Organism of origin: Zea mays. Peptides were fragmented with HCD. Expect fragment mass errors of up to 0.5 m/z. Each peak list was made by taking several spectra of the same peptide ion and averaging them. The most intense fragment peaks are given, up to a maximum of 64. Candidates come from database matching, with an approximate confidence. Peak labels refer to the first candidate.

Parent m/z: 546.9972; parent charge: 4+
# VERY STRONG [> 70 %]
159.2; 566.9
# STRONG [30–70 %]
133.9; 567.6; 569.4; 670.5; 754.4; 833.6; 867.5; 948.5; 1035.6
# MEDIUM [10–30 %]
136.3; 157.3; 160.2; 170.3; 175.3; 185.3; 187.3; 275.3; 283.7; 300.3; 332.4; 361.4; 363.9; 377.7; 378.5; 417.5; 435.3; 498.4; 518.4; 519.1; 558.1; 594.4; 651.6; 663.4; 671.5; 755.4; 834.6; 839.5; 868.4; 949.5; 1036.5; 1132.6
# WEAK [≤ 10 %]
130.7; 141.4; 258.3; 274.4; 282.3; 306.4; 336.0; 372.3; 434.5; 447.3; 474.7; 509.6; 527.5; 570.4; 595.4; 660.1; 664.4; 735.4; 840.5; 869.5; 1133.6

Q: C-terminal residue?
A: Arginine (R)

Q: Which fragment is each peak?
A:
m/z 175.3: y1+
m/z 274.4: y2+
m/z 361.4: y3+
m/z 498.4: y4+
m/z 569.4: y5+
m/z 670.5: y6+
m/z 336.0: y6++
m/z 833.6: y7+
m/z 417.5: y7++
m/z 948.5: y8+
m/z 1035.6: y9+
m/z 518.4: y9++
m/z 1132.6: y10+
m/z 566.9: y10++
m/z 660.1: y11++
m/z 275.3: b2+
m/z 447.3: b4+
m/z 594.4: b5+
m/z 754.4: b6+
m/z 377.7: b6++
m/z 867.5: b7+
m/z 527.5: b8++
m/z 839.5: a7+
m/z 372.3: b3-H2O+ or y10-H2O+++
m/z 136.3: Y immonium
m/z 159.2: W immonium
m/z 570.4: y5+ 13C
m/z 595.4: b5+ 13C
m/z 671.5: y6+ 13C
m/z 755.4: b6+ 13C
m/z 834.6: y7+ 13C
m/z 868.4: b7+ 13C
m/z 949.5: y8+ 13C
m/z 1036.5: y9+ 13C
m/z 1133.6: y10+ 13C

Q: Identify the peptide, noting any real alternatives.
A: HHDGFC[Carbamidomethyl]LWPSDYTAHSVR, firm, 99%

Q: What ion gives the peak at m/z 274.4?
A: That's y2+ at m/z 274.4, in other words the last 2 residues (VR), charge 1+.

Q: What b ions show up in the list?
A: b2, b4, b5, b6, b7 and b8.